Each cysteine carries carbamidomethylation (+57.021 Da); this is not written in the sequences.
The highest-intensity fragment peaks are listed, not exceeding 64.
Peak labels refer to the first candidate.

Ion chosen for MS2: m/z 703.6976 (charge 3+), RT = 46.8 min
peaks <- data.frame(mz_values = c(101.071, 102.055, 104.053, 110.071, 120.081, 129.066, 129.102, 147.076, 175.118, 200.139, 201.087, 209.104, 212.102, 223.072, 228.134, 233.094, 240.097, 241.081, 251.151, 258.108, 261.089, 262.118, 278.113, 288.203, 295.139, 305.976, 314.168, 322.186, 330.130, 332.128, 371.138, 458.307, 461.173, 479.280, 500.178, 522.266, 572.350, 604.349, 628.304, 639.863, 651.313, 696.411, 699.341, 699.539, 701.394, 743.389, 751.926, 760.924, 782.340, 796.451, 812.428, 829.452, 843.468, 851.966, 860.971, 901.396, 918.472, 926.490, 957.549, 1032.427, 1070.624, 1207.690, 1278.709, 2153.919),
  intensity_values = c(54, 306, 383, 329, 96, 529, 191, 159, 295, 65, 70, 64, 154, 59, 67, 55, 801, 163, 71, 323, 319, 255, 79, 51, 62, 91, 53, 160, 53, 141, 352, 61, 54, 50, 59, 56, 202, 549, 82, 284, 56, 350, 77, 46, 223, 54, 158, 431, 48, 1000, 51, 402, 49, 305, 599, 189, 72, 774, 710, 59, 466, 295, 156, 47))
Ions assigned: 175.118 y1, 288.203 y2, 458.307 y4, 572.350 y5, 701.394 y6, 829.452 y7, 957.549 y8, 479.280 y8(2+), 1070.624 y9, 1207.690 y10, 604.349 y10(2+), 1278.709 y11, 639.863 y11(2+), 696.411 y12(2+), 760.924 y13(2+), 796.451 y14(2+), 860.971 y15(2+), 926.490 y16(2+), 258.108 b2, 812.428 y7-NH3, 751.926 y13-H2O(2+), 851.966 y15-H2O(2+), 240.097 b2-H2O, 241.081 b2-NH3, 371.138 b3-H2O, 500.178 b4-H2O, 102.055 a1, 201.087 int EA, 209.104 int AH, 233.094 int ME-CO, 251.151 int HL, 261.089 int ME, 314.168 int AEI, 322.186 int IAH, 330.130 int EAE, 332.128 int MEA, 461.173 int MEAE, 101.071 Imm-Q, 104.053 Imm-M, 110.071 Imm-H
Best hit: EQMEAEIAHLKQENGILR, firm
Precursor error: +1.2 ppm
Share of listed intensity explained: 81%
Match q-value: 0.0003
From protein: Kinectin (KTN1, Q86UP2)
Species: Homo sapiens
Residues the ladder does not order: E1-Q2, G15-I16

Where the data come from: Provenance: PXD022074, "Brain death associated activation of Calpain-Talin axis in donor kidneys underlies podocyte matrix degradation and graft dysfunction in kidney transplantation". Species: Homo sapiens. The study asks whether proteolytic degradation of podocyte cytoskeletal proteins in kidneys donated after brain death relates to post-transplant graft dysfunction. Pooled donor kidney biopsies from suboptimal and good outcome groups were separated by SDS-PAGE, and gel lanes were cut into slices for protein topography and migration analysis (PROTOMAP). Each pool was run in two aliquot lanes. Sample details: run type: fraction series; material: kidney cortex biopsy, pooled; fraction: gel slice 06. Digestion protease: trypsin. The mass spectrometer used for acquisition was Q Exactive HF.